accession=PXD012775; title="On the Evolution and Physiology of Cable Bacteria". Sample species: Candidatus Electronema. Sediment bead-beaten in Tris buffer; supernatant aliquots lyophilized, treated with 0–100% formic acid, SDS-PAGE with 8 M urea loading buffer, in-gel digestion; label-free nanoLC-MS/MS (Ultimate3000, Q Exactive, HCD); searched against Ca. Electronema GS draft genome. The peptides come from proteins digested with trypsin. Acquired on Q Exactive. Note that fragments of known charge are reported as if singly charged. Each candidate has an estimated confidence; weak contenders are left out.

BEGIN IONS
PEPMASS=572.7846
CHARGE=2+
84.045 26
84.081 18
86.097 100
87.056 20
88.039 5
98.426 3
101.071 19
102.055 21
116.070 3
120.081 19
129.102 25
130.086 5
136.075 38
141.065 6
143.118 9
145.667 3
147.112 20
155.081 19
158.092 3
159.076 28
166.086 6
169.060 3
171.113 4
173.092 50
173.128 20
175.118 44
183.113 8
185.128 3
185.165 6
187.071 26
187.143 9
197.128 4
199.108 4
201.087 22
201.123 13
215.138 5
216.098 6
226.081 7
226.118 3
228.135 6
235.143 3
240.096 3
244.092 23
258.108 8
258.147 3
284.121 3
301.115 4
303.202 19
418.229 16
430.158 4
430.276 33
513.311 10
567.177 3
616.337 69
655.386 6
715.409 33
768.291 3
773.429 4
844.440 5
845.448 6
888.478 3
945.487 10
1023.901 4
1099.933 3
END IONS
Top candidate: DANEVADAIAR
Probability: 0.98
PTMs: none
Calculated monoisotopic mass: 1143.5520 Da
Explained intensity: 47%
Protein: Uncharacterized protein (CDV28_10539, A0A521G3H0)
Protein positions: 24-34
Measured neutral mass: 1143.555 Da
Order not shown by the fragments: D1-A2, A6-D7, A8-A10
Peak labels:
84.045 immonium E-H2O
86.097 immonium L/I
87.056 immonium N
88.039 a(1)
102.055 immonium E
158.092 y(1)-NH3
159.076 a(2)
169.060 b(2)-H2O
175.118 y(1)
187.071 b(2)
258.108 ADA internal
301.115 b(3)
430.158 b(4)
430.276 y(4)
616.337 y(6)
715.409 y(7)
844.440 y(8)